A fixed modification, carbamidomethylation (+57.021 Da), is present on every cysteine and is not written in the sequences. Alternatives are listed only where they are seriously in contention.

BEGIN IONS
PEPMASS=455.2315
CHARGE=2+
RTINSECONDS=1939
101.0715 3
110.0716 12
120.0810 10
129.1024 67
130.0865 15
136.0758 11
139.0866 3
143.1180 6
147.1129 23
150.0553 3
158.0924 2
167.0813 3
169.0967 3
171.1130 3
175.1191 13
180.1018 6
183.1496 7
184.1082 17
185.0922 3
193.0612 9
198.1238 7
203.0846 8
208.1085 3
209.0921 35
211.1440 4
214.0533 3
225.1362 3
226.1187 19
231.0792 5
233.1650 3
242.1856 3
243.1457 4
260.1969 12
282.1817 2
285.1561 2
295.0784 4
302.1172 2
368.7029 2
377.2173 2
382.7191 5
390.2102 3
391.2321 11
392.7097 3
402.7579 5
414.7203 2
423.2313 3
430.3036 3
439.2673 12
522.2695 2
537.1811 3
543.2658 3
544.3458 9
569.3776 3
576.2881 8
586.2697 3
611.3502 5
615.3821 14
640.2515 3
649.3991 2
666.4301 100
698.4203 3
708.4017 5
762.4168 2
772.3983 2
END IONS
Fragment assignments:
129.1024 → y1-H2O
147.1129 → y1
130.0865 → y1-NH3
615.3821 → y6
260.1969 → y2
544.3458 → y5
231.0792 → b2-CH4SO
295.0784 → b2
698.4203 → y7-CH4SO
537.1811 → b5
242.1856 → y2-H2O
586.2697 → b6-CH4SO
423.2313 → p-CH4SO(2+)
430.3036 → y4
302.1172 → b3-CH4SO
762.4168 → y7
Sequence: M(ox)M(ox)ANGILK
Conf.: 99%
Explained intensity: 31%; Backbone bonds with an ion: 7 of 7; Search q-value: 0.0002; Protein match: Adenosylhomocysteinase (AHCY, P23526); Location: 167-174; Taxon: Homo sapiens

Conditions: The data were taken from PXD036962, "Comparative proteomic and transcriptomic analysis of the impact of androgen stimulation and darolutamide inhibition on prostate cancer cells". Sample from Homo sapiens. The proteins had been digested by trypsin. Acquisition details: instrument Q Exactive Plus, fragmentation HCD.